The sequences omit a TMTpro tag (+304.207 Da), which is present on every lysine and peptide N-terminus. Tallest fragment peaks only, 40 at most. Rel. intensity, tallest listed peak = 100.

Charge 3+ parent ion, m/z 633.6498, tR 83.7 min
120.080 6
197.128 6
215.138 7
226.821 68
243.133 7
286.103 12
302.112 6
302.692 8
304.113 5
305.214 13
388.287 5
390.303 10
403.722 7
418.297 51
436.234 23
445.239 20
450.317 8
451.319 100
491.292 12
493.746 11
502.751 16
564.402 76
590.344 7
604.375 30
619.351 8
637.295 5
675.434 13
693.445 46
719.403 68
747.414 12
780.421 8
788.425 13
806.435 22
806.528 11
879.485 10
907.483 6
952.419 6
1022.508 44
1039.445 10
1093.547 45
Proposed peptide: WQQISWEEAFDR
Est. probability: 99%
Other possibilities: nothing close
Theoretical neutral mass: 1897.9284 Da | Precursor mass error: -0.4 ppm | Cleavages seen: 6 of 11 | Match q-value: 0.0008 | Measured neutral mass: 1897.928 Da | Residues the ladder does not order: W6-E7, E8-R12
Assignments: [(120.080, "F immonium"), (305.214, "cleaved tag"), (491.292, "b1"), (619.351, "b2"), (637.295, "y5"), (719.403, "a3"), (747.414, "b3"), (952.419, "y7"), (1039.445, "y8")]
Another precursor seems to contribute: IWDSTDALELK/3 at m/z 633.70, with y1 451.319, y2 564.402, b2 604.375, y3 693.445, b4 806.435, y4 806.528, b5 907.483, b6 1022.508, b7 1093.547

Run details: The digest was prepared with trypsin. MS used: Orbitrap Fusion Lumos.